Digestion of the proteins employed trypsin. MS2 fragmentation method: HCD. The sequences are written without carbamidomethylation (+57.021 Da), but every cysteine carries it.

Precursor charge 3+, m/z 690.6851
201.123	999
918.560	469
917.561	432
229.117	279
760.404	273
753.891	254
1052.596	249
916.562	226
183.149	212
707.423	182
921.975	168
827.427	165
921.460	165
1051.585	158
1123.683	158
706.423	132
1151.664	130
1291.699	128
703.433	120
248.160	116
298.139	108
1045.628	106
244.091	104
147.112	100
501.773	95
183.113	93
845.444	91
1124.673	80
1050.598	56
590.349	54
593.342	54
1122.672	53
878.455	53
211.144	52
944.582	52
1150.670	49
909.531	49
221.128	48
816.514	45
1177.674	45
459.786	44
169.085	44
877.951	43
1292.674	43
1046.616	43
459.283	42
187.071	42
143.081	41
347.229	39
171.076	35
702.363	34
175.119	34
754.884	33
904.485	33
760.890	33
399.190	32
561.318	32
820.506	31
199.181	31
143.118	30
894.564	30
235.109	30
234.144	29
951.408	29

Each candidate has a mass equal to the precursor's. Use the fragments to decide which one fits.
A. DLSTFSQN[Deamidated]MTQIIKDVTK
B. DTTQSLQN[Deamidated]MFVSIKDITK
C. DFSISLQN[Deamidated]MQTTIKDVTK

Option A, DLSTFSQN[Deamidated]MTQIIKDVTK. Totals of matched b and y ions: 14 for A, 2 for B and 7 for C.

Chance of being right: 0.90
Next best: DLSTFSQ[Deamidated]NMTQIIKDVTK [0.05]
Matched peaks for the leading candidate:
147.112  y(1)
201.123  a(2)
229.117  b(2)
248.160  y(2)
298.139  b(3)-H2O
347.229  y(3)
399.190  b(4)-H2O
590.349  y(5)
703.433  y(6)
753.891  y(13)++
816.514  y(7)
827.427  y(14)++
877.951  y(15)++
878.455  y(15)++ isotope
921.460  y(16)++
944.582  y(8)
1045.628  y(9)
1291.699  y(11)